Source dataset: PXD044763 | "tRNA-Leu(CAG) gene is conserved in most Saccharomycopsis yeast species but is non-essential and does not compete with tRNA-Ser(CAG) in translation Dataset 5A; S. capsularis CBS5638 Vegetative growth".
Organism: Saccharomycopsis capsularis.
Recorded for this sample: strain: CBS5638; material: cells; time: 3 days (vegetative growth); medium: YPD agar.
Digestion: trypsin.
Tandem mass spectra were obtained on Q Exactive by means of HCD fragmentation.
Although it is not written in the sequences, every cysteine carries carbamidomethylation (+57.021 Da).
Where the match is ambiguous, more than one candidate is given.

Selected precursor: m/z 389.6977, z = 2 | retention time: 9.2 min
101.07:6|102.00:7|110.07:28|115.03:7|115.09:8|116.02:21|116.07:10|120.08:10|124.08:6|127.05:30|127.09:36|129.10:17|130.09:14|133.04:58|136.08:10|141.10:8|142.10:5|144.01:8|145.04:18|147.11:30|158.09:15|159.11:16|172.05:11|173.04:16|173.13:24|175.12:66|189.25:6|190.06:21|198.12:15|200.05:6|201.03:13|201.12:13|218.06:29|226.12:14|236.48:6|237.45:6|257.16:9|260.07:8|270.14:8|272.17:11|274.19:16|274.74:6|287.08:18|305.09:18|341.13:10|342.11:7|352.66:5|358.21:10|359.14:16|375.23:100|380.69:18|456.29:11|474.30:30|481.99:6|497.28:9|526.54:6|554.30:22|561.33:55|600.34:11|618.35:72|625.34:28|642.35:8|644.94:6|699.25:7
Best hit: none found
Precursor neutral mass: 777.381 Da